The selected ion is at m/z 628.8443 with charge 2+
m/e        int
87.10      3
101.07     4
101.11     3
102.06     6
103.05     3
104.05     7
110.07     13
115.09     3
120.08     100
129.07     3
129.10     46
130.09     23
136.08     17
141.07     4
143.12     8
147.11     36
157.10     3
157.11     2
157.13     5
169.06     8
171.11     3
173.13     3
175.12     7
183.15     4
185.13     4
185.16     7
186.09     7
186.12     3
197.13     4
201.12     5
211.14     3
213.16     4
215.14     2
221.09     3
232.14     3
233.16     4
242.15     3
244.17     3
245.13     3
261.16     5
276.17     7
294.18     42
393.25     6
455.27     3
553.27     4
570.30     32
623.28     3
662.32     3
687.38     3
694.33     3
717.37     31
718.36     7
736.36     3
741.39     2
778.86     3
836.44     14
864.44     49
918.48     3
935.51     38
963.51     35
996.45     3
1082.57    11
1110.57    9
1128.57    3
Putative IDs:
1) RGIAGDFFVFK, probability 99%
Chemical formula: C61H89N15O14; Calculated mass: 1255.6713 Da; Error: +2.2 ppm; Share of listed intensity explained: 75%; Bond coverage: 6 of 10; Protein: DAK1 domain protein (HMP0721_0976, E6MG43); Taxon: Pseudoramibacter alactolyticus
Peak identities: {"120.08": "imm(F)", "864.44": "b8+", "129.10": "y1-H2O+", "294.18": "y2+", "935.51": "a9+", "147.11": "y1+", "963.51": "b9+", "570.30": "b6+", "717.37": "b7+", "130.09": "y1-NH3+", "836.44": "a8+", "1082.57": "y10-H2O+", "1110.57": "b10+", "143.12": "GI-CO internal", "276.17": "y2-H2O+", "393.25": "y3+", "157.13": "IA-CO internal", "185.13": "IA internal", "553.27": "b6-NH3+", "101.07": "AG-CO internal", "171.11": "GI internal", "687.38": "y5+", "455.27": "b5+", "101.11": "imm(K)", "129.07": "AG internal", "242.15": "GIA internal"}

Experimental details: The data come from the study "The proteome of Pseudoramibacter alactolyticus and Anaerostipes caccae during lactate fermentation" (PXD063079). The study's record names Anaerostipes caccae and Pseudoramibacter alactolyticus. Sample conditions: material: cells; time: mid-exponential phase. Digestion was done with trypsin. Spectra from Q Exactive, fragmentation method HCD.